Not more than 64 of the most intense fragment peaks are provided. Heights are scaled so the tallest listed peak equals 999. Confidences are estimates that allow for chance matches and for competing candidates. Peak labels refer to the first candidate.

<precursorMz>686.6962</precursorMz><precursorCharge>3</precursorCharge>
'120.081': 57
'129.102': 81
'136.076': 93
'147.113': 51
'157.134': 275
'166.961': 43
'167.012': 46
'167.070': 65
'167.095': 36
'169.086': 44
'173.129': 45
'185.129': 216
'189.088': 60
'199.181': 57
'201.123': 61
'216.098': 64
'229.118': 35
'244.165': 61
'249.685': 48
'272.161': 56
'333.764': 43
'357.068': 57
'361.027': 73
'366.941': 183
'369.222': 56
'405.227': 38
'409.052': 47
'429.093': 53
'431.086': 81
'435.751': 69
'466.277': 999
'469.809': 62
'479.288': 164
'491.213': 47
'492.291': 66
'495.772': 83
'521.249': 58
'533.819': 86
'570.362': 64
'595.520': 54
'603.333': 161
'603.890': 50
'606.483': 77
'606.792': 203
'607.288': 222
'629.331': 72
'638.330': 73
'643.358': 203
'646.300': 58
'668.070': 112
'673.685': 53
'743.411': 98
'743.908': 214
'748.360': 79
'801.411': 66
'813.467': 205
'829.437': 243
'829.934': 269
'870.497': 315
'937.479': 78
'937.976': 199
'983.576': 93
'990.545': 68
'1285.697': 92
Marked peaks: 369.22 y3 +PPR | 466.28 y4 +P | 603.33 y5 +H | 813.47 y7 +PI | 870.50 y8 +G | 435.75 y8++ | 983.58 y9 +L | 492.29 y9++ | 1285.70 y12 +SSQ | 643.36 y12++ | 743.41 y14++ +SI | 829.44 y16++ +GD | 937.48 y18++ +SQ(+0.98) | 185.13 b2 +LA | 272.16 b3 +S | 157.13 a2 | 244.17 a3 | 173.13 int(SI-CO) | 201.12 int(SI) | 216.10 int(SQ) | 405.23 int(GPIH) | 829.93 y16++ iso1
Rank 1: LASQ(+0.98)GDSISSQLGPIHPPPR - 85% / LASQGDSISSQLGPIHPPPR via the M+1 peak - 10%
Either deamidation, or the instrument picked a heavier isotope.
Calculated mass: 2057.0542 Da | Matched intensity: 52% | Protein's organism: Homo sapiens | Neutral mass: 2057.067 Da | Stretches of unproven order: L1-A2, G5-D6, S7-I8, S9-Q11, P14-I15, P18-R20

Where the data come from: Species sampled: Homo sapiens. Experimental condition: run type: fraction series; strain: HEK293; material: cells; dose: 25 µg peptide; fraction: 05. The protease here was trypsin. The fragmentation method was HCD.